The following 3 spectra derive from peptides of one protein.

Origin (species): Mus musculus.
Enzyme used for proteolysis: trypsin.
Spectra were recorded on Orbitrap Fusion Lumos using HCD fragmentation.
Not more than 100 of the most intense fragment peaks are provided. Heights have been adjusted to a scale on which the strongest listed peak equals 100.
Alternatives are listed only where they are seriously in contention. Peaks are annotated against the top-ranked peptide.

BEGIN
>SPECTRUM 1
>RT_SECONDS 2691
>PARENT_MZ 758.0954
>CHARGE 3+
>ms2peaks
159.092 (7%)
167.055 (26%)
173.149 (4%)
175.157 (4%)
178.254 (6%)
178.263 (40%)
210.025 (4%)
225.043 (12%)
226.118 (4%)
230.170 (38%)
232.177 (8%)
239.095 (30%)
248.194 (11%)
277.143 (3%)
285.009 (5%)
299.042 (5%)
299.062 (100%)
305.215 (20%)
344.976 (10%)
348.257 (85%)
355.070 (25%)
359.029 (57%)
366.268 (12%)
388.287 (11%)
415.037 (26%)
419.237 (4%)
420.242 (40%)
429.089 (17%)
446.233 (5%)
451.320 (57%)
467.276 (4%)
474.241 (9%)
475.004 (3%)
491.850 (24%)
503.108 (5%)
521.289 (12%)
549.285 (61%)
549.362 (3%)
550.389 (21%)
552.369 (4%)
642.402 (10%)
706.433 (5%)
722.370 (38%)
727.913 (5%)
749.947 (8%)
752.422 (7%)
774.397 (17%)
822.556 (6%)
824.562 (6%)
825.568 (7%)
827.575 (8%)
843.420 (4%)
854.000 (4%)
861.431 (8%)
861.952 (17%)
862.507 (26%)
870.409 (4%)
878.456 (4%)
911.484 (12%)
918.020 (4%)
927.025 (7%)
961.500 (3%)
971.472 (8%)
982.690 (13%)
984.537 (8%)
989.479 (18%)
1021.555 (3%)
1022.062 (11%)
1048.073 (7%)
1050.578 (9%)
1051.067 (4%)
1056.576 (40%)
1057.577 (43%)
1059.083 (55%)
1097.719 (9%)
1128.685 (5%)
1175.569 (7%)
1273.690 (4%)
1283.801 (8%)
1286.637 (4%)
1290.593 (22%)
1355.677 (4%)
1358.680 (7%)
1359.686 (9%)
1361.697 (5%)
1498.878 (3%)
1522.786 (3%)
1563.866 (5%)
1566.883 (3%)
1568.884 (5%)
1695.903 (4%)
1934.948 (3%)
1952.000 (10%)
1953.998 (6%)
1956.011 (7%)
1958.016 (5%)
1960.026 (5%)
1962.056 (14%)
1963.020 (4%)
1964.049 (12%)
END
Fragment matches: 451.320 y1 | 550.389 y2 | 982.690 y3 | 491.850 y3(2+) | 1097.719 y4 | 549.362 y4(2+) | 1283.801 y5 | 642.402 y5(2+) | 706.433 y6(2+) | 1498.878 y7 | 749.947 y7(2+) | 862.507 y9(2+) | 927.025 y10(2+) | 420.242 b1 | 549.285 b2 | 774.397 b4 | 861.431 b5 | 989.479 b6 | 1175.569 b7 | 1290.593 b8 | 861.952 b9(2+) | 911.484 b10(2+) | 918.020 y10-18(2+) | 843.420 b5-18 | 971.472 b6-18 | 521.289 a2 | 752.422 precursor-17(3+) | 159.092 immonium W | 305.215 whole tag
Assignment: [+304.2071]-DEPQSQWDK[+304.2071]VK[+304.2071]
Assignment confidence: near certain
Lower-ranked matches: none in contention

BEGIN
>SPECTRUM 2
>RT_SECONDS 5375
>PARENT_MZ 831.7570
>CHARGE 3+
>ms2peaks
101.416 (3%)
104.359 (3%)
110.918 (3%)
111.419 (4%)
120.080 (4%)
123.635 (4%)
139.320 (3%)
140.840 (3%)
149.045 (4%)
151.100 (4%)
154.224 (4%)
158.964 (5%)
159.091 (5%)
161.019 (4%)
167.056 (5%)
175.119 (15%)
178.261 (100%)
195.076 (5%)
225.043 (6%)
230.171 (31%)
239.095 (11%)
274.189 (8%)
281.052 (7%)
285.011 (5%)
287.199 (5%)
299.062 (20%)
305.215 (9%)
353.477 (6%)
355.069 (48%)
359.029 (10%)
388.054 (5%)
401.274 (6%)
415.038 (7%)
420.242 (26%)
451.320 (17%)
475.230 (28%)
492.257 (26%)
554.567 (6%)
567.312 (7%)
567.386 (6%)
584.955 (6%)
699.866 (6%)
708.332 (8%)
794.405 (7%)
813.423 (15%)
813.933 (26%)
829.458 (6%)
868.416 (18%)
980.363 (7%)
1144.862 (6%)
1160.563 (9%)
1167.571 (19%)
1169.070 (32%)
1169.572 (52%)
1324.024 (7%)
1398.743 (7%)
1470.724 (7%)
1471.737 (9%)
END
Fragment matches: 175.119 y1 | 274.189 y2 | 492.257 y3 | 708.332 y5 | 699.866 y8(2+) | 813.423 y10(2+) | 420.242 b1 | 567.312 b2 | 868.416 b4 | 475.230 y3-17 | 120.080 immonium F | 159.091 immonium W | 305.215 whole tag
Assignment: [+304.2071]-DFWDNLEK[+304.2071]ETDW[+31.9898]VR
Assignment confidence: very likely
Lower-ranked matches: none in contention

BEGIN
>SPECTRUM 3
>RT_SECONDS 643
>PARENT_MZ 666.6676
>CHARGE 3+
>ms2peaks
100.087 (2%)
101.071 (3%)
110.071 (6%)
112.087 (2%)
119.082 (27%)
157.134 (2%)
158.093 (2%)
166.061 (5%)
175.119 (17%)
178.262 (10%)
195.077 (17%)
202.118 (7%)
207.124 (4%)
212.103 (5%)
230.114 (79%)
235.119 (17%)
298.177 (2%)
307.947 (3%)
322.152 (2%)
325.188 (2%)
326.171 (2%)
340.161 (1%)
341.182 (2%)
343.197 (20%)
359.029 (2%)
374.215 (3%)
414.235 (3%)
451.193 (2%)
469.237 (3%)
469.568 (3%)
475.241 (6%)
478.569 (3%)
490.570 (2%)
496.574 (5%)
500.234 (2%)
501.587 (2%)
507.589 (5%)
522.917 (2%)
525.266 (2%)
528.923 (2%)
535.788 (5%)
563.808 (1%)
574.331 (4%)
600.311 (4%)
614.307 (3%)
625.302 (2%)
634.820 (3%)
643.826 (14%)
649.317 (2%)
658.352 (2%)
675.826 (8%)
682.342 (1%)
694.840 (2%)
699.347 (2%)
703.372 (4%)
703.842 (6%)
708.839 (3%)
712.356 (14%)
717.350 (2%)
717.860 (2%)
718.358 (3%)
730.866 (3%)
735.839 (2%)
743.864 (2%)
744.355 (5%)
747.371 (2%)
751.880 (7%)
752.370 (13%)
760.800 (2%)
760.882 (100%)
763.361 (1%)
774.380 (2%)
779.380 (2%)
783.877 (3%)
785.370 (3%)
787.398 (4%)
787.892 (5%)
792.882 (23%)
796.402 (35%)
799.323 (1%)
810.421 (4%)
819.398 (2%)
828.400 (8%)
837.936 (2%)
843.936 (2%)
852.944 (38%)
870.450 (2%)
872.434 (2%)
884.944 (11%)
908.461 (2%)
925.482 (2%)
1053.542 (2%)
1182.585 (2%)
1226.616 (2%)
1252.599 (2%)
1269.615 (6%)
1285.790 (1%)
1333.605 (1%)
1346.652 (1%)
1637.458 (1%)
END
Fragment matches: 175.119 y1 | 374.215 y3 | 574.331 y5 | 703.372 y6 | 675.826 y11(2+) | 744.355 y12(2+) | 792.882 y13(2+) | 828.400 y14(2+) | 884.944 y15(2+) | 230.114 b2 | 343.197 b3 | 414.235 b4 | 158.093 y1-17 | 643.826 y11-64(2+) | 712.356 y12-64(2+) | 735.839 y12-17(2+) | 760.882 y13-64(2+) | 783.877 y13-18(2+) | 796.402 y14-64(2+) | 819.398 y14-18(2+) | 852.944 y15-64(2+) | 212.103 b2-18 | 325.188 b3-18 | 326.171 b3-17 | 718.358 b7-17 | 202.118 a2 | 322.152 PHS internal | 451.193 PHSE internal | 101.071 immonium Q | 110.071 immonium H | 112.087 immonium R-17
Assignment: TQLAPHSEQM[+15.9949]RESLAQR
Assignment confidence: near certain
Lower-ranked matches: none in contention

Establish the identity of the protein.
Apolipoprotein A-I (Apoa1, Q00623).

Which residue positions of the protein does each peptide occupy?
DEPQSQWDKVK (25-35), DFWDNLEKETDWVR (93-106), TQLAPHSEQMRESLAQR (184-200).

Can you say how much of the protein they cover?
42 of its 264 residues (16%).